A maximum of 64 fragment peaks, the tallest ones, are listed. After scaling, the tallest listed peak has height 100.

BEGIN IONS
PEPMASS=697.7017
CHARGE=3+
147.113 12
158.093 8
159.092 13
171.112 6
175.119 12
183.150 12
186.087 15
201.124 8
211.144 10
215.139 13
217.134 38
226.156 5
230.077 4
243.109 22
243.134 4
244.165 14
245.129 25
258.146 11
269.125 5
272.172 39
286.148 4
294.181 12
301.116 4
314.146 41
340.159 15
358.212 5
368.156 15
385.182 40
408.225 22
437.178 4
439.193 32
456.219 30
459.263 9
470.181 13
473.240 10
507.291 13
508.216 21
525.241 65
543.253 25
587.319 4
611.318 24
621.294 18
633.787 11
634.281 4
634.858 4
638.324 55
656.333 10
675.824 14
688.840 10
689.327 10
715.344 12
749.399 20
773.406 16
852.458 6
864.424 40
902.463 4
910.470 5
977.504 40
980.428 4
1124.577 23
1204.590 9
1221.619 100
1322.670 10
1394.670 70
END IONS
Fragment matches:
147.113 → y1
294.181 → y2
408.225 → y3
507.291 → y4
749.399 → y6
864.424 → y7
977.504 → y8
1124.577 → y9
1221.619 → y10
611.318 → y10++
1322.670 → y11
186.087 → b2
243.109 → b3
314.146 → b4
385.182 → b5
456.219 → b6
543.253 → b7
656.333 → b8
1204.590 → y10-NH3
525.241 → b7-H2O
638.324 → b8-H2O
852.458 → b10-H2O
158.093 → a2
201.124 → internal SL
215.139 → internal IT
217.134 → internal PF-CO
230.077 → internal DN
245.129 → internal PF
358.212 → internal PFL
459.263 → internal ITPF
473.240 → internal PFLD
715.344 → internal PFLDNQ
Best candidate: [+57.0215]-AGGAAASLITPFLDNQVNFK
Match confidence: medium, 70%

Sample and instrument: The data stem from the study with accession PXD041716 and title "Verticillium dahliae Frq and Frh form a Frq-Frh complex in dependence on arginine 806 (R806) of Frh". Sample: Verticillium dahliae JR2. Sample details: strain: JR2; material: mycelium; medium: simulated xylem medium; time: 2 days; extract: GFP pull-down eluate. The digesting enzyme was trypsin. Note that the instrument was Q Exactive HF. The software merged each recognised isotope cluster into one peak at charge 1.